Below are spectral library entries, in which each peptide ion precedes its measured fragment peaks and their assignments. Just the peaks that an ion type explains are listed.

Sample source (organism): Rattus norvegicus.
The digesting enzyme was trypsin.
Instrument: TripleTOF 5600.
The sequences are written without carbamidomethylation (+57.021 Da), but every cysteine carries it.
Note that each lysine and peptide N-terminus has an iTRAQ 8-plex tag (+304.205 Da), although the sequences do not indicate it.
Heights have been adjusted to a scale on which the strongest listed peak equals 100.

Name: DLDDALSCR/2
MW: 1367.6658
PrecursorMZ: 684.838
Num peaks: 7
175.120 79 y1
335.147 63 y2
606.294 64 y5
648.356 79 b3
721.316 100 y6
763.372 47 b4
949.444 79 y8
Reliability: 99%